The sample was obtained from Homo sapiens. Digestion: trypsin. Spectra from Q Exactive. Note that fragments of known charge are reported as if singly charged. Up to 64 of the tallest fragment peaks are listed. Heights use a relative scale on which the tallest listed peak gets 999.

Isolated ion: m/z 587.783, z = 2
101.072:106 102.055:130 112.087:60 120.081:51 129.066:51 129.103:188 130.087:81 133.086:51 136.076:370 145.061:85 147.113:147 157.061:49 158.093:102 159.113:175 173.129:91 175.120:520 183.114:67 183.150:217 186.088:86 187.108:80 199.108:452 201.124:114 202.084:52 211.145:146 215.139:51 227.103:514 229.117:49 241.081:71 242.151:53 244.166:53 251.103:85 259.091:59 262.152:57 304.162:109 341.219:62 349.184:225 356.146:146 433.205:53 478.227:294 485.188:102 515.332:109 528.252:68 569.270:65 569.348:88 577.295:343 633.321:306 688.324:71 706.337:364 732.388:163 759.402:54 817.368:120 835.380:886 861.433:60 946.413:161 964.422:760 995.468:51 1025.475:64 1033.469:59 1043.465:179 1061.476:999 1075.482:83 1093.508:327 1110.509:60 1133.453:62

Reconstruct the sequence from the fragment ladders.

Taking the precursor at m/z 587.783 with its charge of 2+, we get a neutral mass of 1173.551 Da.

y ladder, starting at 19.018 for water plus a proton, read from the C-terminus:
y1 175.120: +156.102 = R
y2 262.152: +87.032 = S
y3 349.184: +87.032 = S
y4 478.227: +129.043 = E
y5 577.295: +99.068 = V
y6 706.337: +129.042 = E
y7 835.380: +129.043 = E
y8 964.422: +129.042 = E
y9 1061.476: +97.054 = P
Gap from the last y ion to MH+: 113.08 = L/I

For the matched peptide, LPEEEVESSR, the calculated mass is 1173.551 Da. Caveat: nothing in these steps tells L from I.

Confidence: 0.99
Ion assignments:
  102.055 imm E
  112.087 imm R-NH3
  158.093 y1-NH3
  175.120 y1
  183.150 a2
  199.108 PE-CO internal
  201.124 EV-CO internal
  211.145 b2
  227.103 PE internal
  229.117 EV internal
  241.081 EE-H2O internal
  259.091 EE internal
  262.152 y2
  349.184 y3
  356.146 PEE internal
  478.227 y4
  485.188 PEEE internal
  577.295 y5
  688.324 y6-H2O
  706.337 y6
  817.368 y7-H2O
  835.380 y7
  946.413 y8-H2O
  964.422 y8
  1043.465 y9-H2O
  1061.476 y9